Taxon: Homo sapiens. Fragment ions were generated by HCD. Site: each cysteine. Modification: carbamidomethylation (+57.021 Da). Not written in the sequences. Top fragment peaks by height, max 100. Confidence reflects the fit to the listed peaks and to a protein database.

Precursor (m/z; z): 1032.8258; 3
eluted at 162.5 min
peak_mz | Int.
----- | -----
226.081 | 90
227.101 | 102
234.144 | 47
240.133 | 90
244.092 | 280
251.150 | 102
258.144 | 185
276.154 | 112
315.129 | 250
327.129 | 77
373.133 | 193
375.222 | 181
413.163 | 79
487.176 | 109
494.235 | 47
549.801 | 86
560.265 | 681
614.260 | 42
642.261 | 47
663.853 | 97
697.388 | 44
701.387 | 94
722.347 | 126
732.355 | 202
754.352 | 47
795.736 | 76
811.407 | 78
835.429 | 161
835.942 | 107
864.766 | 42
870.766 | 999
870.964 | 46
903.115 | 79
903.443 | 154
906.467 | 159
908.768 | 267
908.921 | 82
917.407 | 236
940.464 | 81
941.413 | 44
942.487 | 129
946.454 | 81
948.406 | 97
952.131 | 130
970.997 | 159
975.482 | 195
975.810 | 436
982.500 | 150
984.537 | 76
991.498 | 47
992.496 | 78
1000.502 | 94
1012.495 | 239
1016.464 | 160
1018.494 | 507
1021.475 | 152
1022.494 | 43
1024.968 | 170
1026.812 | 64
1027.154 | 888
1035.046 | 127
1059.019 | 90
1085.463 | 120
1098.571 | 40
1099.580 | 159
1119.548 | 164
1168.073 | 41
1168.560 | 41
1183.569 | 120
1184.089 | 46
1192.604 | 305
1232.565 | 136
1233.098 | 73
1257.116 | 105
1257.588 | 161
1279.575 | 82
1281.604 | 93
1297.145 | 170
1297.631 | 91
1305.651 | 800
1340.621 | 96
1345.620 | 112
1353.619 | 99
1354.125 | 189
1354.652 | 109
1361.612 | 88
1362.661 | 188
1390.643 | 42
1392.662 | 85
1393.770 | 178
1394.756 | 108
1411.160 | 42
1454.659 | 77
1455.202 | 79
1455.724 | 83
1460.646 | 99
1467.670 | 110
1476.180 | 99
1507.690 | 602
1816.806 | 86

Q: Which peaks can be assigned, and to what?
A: 276.154: y2, 375.222: y3, 732.355: y6, 942.487: y8, 549.801: y9++, 663.853: y11++, 1455.724: y12, 835.429: y14++, 870.964: y15++, 906.467: y16++, 970.997: y17++, 1035.046: y18++, 1099.580: y19++, 1192.604: y21++, 1257.116: y22++, 1305.651: y23++, 1362.661: y24++, 244.092: b2, 373.133: b3, 487.176: b4, 1361.612: b24++, 1411.160: b25++, 258.144: y2-H2O, 1184.089: y21-NH3++, 1297.145: y23-NH3++, 226.081: b2-H2O, 1026.812: precursor-H2O+++, 1027.154: precursor-NH3+++, 315.129: AEN internal, 413.163: PEGE internal

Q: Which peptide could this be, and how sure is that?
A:
- [Carbamyl]-EAENPEGEEKEAATLEVERPLPMEVEK	high, 99%

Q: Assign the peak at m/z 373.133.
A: The ion observed at m/z 373.133 is b3. It represents the first 3 residues (EAE), charge 1+.